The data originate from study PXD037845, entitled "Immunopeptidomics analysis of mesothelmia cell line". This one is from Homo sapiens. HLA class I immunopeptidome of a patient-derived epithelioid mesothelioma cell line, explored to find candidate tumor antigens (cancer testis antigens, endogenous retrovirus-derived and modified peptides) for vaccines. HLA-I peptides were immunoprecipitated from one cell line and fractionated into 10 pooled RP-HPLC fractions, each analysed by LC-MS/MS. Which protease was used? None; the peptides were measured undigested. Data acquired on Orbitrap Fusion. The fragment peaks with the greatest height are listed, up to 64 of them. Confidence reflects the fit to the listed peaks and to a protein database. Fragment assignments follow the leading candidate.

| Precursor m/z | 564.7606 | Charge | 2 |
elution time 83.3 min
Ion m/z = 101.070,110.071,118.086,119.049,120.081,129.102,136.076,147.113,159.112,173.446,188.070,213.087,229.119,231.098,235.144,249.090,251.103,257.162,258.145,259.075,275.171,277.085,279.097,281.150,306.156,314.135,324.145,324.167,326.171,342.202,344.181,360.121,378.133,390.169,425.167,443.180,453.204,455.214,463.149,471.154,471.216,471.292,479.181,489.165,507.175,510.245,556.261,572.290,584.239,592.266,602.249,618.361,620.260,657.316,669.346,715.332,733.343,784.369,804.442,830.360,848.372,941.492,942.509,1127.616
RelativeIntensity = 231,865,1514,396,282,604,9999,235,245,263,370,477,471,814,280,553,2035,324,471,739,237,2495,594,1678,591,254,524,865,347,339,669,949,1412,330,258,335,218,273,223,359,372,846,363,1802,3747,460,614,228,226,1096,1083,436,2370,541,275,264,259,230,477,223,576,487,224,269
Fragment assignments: y1 at 118.086; Imm-Y at 136.076; b2-CH4SO at 213.087; internal LD at 229.119; internal ET at 231.098; a2 at 249.090; internal DY-CO at 251.103; b2-H2O at 259.075; b2 at 277.085; internal DY at 279.097; y2 at 281.150; b3-CH4SO at 314.135; internal TEI-H2O at 326.171; internal ILD at 342.202; internal TEI at 344.181; b3-H2O at 360.121; b3 at 378.133; b4-CH4SO at 443.180; a4 at 479.181; b4-H2O at 489.165; b4 at 507.175; b5-CH4SO at 556.261; a5 at 592.266; b5-H2O at 602.249; b5 at 620.260; b6-CH4SO at 669.346; b6-H2O at 715.332; b6 at 733.343; b7-CH4SO at 784.369; b7-H2O at 830.360; b7 at 848.372
Hits: {"M[Oxidation]ETEILDYV": "high"}
Formula: C49H77N9O19S | Calculated mass: 1127.5056 Da | Mass error: +0.9 ppm | Explained intensity: 75% | Cleavages seen: 7 of 8 | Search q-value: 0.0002 | Protein match: General transcription factor 3C polypeptide 5 (GTF3C5, Q9Y5Q8) | Residues: 511-519 | Order not shown by the fragments: M1-E2
Probable second peptide in the scan: SVHWFPVQK, charge 2, m/z 564.30; its peaks: y1 at 147.113; y2 at 275.171; b3 at 324.167; y4 at 471.292; b4 at 510.245; y5 at 618.361; b5 at 657.316; y6 at 804.442